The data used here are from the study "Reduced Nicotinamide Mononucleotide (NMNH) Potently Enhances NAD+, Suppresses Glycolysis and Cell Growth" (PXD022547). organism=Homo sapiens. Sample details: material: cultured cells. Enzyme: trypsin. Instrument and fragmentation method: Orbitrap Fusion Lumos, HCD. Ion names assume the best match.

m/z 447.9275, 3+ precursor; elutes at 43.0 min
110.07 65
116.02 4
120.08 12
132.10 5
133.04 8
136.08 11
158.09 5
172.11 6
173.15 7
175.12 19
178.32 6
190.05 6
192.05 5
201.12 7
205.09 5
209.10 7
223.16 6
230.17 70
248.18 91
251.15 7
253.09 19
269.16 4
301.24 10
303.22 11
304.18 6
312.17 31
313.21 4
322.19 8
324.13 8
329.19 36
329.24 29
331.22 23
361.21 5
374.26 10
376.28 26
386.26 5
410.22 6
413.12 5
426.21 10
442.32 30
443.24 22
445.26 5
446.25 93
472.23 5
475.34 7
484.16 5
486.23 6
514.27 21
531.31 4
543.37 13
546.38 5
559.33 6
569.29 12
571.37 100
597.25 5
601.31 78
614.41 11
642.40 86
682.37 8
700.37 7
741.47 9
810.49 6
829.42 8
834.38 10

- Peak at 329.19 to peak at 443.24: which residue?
  gap=114.05; residue=asparagine (N); residue mass=114.04

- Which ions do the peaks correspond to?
  571.37: b3; 642.40: b4; 601.31: y6; 230.17: whole tag; 329.19: y3; 312.17: y3-NH3; 442.32: b2; 329.24: b1; 443.24: y4; 514.27: y5; 175.12: y1; 543.37: a3; 614.41: a4; 426.21: y4-NH3; 301.24: a1; 741.47: b5; 700.37: y7; 810.49: b6-H2O; 158.09: y1-NH3

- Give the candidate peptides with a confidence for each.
  (+229.16)-VLEAVSANPGR
How sure: almost certain, 99%

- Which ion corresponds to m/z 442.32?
  The signal at m/z 442.32 corresponds to b2, namely the first 2 residues (VL), charge 1+.